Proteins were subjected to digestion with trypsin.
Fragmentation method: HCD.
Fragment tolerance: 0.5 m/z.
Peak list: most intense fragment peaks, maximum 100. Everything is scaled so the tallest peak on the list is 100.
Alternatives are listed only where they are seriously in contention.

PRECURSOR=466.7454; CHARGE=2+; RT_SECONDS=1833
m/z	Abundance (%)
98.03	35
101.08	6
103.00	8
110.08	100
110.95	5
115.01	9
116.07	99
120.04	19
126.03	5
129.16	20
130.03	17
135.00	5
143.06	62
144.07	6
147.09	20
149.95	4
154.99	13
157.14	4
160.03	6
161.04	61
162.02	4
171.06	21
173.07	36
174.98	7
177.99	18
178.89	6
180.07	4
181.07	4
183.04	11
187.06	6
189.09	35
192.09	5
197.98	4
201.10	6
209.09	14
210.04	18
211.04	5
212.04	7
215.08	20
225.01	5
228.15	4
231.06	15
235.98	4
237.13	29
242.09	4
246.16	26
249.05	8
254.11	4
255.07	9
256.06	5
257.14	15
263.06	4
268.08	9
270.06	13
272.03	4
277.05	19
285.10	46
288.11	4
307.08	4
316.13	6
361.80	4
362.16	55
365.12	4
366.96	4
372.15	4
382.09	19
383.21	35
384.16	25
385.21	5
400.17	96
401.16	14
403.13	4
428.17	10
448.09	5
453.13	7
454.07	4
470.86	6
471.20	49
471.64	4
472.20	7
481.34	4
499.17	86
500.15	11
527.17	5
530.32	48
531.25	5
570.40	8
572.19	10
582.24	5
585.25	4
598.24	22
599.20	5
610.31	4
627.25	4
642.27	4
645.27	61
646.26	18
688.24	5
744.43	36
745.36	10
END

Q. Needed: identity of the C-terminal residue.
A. That is lysine (K).

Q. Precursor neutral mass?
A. 931.476 Da, calculated as (m/z − 1.00728) × 2.

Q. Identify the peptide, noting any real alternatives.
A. STVDFHVK
Confidence: 99%

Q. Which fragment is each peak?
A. {"110.08": "Imm-H", "161.04": "a2", "645.27": "y5", "530.32": "y4", "744.43": "y6", "383.21": "y3", "189.09": "b2", "246.16": "y2", "171.06": "b2-H2O", "147.09": "y1", "129.16": "y1-H2O", "120.04": "Imm-F", "646.26": "y5 iso1", "270.06": "b3-H2O", "745.36": "y6 iso1", "531.25": "y4 iso1", "228.15": "y2-H2O", "403.13": "b4", "288.11": "b3"}

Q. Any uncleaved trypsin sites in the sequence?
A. No missed sites.